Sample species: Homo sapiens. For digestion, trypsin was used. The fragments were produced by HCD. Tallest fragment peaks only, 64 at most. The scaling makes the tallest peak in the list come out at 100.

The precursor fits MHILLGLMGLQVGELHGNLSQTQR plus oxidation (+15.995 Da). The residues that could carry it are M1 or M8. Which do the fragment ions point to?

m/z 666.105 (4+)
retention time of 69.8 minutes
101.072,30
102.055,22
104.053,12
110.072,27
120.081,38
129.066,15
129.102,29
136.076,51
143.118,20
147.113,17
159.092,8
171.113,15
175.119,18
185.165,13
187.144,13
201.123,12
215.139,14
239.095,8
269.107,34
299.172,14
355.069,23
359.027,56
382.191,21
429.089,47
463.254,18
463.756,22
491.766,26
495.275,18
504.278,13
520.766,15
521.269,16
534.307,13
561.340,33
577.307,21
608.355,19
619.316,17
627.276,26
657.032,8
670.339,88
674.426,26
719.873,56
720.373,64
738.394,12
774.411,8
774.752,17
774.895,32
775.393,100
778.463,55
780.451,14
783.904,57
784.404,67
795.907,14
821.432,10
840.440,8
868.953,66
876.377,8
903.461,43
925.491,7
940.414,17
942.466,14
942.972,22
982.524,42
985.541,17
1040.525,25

It is on M8, making the peptide MHILLGLM[+15.9949]GLQVGELHGNLSQTQR. Ion evidence (b2 at 269.107, b3 at 382.191 and b7 at 778.463) fits M8, not M1.

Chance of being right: 0.99
Ion assignments: 775.393 (y14-17(2+)); 670.339 (y12(2+)); 784.404 (y14(2+) iso1); 868.953 (y16(2+)); 720.373 (y13(2+) iso1); 783.904 (y14(2+)); 719.873 (y13(2+)); 778.463 (b7); 903.461 (y8); 982.524 (b9); 269.107 (b2); 774.895 (y14-18(2+)); 101.072 (Imm-Q); 110.072 (Imm-H); 491.766 (b9(2+)); 1040.525 (y9); 942.972 (y17(2+) iso1); 102.055 (Imm-E); 577.307 (y10(2+)); 382.191 (b3); 143.118 (internal LG-28); 608.355 (b5); 463.254 (b8(2+)); 495.275 (b4); 175.119 (y1); 619.316 (y5); 521.269 (y9(2+) iso1); 171.113 (internal LG); 520.766 (y9(2+)); 942.466 (y17(2+)); 299.172 (internal GLQ); 201.123 (internal LS); 104.053 (Imm-M); 840.440 (y15(2+))